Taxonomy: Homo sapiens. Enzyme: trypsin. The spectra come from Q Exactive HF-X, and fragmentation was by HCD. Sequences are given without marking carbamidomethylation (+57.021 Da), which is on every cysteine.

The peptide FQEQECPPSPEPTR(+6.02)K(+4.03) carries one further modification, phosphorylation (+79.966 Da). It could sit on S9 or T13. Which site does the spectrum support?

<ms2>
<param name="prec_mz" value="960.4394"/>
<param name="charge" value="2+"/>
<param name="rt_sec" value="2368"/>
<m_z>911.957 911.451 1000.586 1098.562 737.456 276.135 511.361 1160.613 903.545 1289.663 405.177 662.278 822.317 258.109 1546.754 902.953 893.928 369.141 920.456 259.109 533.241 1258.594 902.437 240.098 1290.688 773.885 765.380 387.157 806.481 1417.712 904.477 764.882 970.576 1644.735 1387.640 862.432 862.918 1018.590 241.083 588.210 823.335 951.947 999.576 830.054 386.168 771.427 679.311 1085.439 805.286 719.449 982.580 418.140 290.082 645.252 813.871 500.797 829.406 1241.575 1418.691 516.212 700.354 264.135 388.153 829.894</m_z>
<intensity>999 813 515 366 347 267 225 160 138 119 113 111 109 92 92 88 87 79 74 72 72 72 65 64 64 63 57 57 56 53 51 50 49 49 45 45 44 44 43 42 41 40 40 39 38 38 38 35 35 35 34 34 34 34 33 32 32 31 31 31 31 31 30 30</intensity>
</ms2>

The site is S9, and the peptide is written FQEQECPPS(+79.97)PEPTR(+6.02)K(+4.03). The ions y(4) at 511.361 and y(6) at 737.456 fit S9 and not T13.

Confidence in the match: very strong
Fragment assignments:
511.361  y(4)
737.456  y(6)
1098.562  y(9)
1258.594  y(10)
1387.640  y(11)
1644.735  y(13)
276.135  b(2)
405.177  b(3)
533.241  b(4)
662.278  b(5)
822.317  b(6)
719.449  y(6)-H2O
806.481  y(7)-H3PO4
903.545  y(8)-H3PO4
1000.586  y(9)-H3PO4
500.797  y(9)-H3PO4 2+
1160.613  y(10)-H3PO4
1241.575  y(10)-NH3
1289.663  y(11)-H3PO4
1417.712  y(12)-H3PO4
1546.754  y(13)-H3PO4
773.885  y(13)-H3PO4 2+
813.871  y(13)-H2O 2+
259.109  b(2)-NH3
388.153  b(3)-NH3
516.212  b(4)-NH3
645.252  b(5)-NH3
805.286  b(6)-NH3
1085.439  b(9)-H3PO4
911.451  parent-H3PO4 2+
240.098  int(QE-H2O)
258.109  int(QE)
290.082  int(EC)
386.168  int(QEQ)
418.140  int(QEC)
588.210  int(PPS(+79.97)PE)
911.957  parent-H3PO4 2+ isotope